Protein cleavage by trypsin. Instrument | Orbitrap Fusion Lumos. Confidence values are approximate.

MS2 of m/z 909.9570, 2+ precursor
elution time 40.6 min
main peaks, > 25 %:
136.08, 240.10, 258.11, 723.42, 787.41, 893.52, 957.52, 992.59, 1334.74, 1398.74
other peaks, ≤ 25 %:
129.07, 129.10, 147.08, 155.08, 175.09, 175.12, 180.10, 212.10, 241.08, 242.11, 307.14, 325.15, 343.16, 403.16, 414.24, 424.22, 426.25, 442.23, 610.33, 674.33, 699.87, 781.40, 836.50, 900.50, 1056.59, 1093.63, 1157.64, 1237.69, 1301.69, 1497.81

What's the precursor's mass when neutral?
The calculation (m/z − 1.00728) × 2 returns 1817.899 Da.

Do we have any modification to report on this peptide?
Yes, the peptide carries oxidation on M13.

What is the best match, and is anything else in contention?
EQYPGSTVGILTM[Oxidation]GPPR (0.99)

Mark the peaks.
imm Y = 136.08, internal PG = 155.08, y1+ = 175.12, b2-H2O+ = 240.10, b2-NH3+ = 241.08, internal PGS = 242.11, b2+ = 258.11, internal PGST = 343.16, b3-H2O+ = 403.16, y4+ = 426.25, internal PGSTV = 442.23, y6-CH4SO+ = 610.33, y6+ = 674.33, y14++ = 699.87, y7-CH4SO+ = 723.42, y15++ = 781.40, y7+ = 787.41, y8-CH4SO+ = 836.50, y9-CH4SO+ = 893.52, y8+ = 900.50, y9+ = 957.52, y10-CH4SO+ = 992.59, y10+ = 1056.59, y11-CH4SO+ = 1093.63, y11+ = 1157.64, y13-CH4SO+ = 1237.69, y13+ = 1301.69, y14-CH4SO+ = 1334.74, y14+ = 1398.74, y15-CH4SO+ = 1497.81

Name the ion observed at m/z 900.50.
Assignment for m/z 900.50: y8+, i.e. the last 8 residues (ILTMGPPR), charge 1+.

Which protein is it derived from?
Protein FixA (CUC04_00650, A0A2G9IE70), residues 54 to 70 (shared; other genes: 6).

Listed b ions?
b2.

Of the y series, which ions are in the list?
y1, y4, y6, y7, y8, y9, y10, y11, y13, y14 and y15.